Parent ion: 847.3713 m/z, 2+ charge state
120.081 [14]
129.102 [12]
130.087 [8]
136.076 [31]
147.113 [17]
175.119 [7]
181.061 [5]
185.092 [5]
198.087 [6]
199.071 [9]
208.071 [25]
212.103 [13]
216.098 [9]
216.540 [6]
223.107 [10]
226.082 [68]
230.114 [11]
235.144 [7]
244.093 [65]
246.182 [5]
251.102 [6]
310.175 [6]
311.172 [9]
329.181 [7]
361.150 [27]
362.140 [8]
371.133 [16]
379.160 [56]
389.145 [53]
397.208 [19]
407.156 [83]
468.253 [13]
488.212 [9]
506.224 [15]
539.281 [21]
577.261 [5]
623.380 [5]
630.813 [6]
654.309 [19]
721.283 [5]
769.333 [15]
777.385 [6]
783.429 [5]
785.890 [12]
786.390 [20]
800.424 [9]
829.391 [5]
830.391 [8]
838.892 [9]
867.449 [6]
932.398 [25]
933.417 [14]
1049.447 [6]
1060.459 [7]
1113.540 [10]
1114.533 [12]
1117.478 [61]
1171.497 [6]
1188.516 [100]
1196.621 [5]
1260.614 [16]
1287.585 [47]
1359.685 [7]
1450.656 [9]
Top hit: (+42.01)-NSYVAGQYDDAASYK (highly likely)
Modified residues: acetylation on the N-terminus; Chemical formula: C74H104N18O28; Calculated monoisotopic mass: 1692.7267 Da; Mass error: +0.8 ppm; Backbone bonds with an ion: 12 of 14; Protein: Glucose-6-phosphate 1-dehydrogenase X (G6pdx, Q00612)
Matched peaks:
- 1188.516: y11
- 407.156: b3
- 226.082: b2-H2O
- 244.093: b2
- 1117.478: y10
- 379.160: a3
- 389.145: b3-H2O
- 1287.585: y12
- 136.076: Y immonium
- 932.398: y8
- 539.281: y5
- 397.208: y3
- 654.309: y6
- 147.113: y1
- 506.224: b4
- 769.333: y7
- 212.103: AAS-H2O internal
- 129.102: y1-H2O
- 230.114: AAS internal
- 223.107: SY-CO internal
- 216.098: a2
- 488.212: b4-H2O
- 1450.656: y13
- 130.087: y1-NH3
- 1060.459: y9
- 310.175: y2
- 251.102: SY internal
- 1171.497: y11-NH3
- 577.261: b5

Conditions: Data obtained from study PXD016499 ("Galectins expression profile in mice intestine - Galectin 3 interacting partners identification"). Organism(s): Mus musculus. Conditions of this sample: strain: C57BL/6; material: jejunum enterocytes. The digestion used trypsin. Fragmented by HCD.